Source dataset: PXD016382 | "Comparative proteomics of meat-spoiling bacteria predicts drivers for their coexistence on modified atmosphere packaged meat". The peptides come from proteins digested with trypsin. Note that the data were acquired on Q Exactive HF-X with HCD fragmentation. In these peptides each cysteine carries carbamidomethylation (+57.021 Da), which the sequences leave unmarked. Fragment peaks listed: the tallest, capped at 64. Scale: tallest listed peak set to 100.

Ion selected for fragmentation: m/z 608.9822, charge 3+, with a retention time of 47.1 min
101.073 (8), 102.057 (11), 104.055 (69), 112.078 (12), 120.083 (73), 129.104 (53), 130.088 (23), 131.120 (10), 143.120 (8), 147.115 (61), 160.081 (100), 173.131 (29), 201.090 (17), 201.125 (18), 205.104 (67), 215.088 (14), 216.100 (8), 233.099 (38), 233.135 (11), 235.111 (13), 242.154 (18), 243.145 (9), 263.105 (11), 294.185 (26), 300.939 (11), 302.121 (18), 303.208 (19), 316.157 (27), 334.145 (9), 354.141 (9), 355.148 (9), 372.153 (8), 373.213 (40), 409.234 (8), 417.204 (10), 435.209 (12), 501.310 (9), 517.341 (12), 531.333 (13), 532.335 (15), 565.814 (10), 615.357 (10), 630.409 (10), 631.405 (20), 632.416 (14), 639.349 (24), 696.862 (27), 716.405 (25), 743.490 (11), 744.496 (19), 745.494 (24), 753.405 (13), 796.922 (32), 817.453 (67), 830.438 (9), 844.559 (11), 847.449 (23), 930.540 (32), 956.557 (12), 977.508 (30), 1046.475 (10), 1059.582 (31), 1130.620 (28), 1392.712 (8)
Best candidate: MTSLDFAEITTNKPEK [99%]
Precursor mass error: +14.9 ppm | Species: Brochothrix thermosphacta | Neutral mass: 1823.925 Da | Cleavage: one end was not made by the enzyme | Order not shown by the fragments: P14-E15
Assigned peaks:
  147.12 y1
  373.21 y3
  501.31 y4
  615.36 y5
  716.41 y6
  817.45 y7
  409.23 y7++
  930.54 y8
  1059.58 y9
  1130.62 y10
  565.81 y10++
  639.35 y11++
  1392.71 y12
  696.86 y12++
  753.41 y13++
  796.92 y14++
  847.45 y15++
  233.10 b2
  129.10 y1-H2O
  130.09 y1-NH3
  242.15 y4-H2O++
  215.09 b2-H2O
  302.12 b3-H2O
  205.10 a2
  173.13 int SL-CO
  201.09 int AE
  201.13 int SL
  216.10 int TN
  235.11 int DF-CO
  263.11 int DF
  316.16 int SLD
  334.15 int DFA
  417.20 int TSLD
  102.06 imm(E)
  104.06 imm(M)
  120.08 imm(F)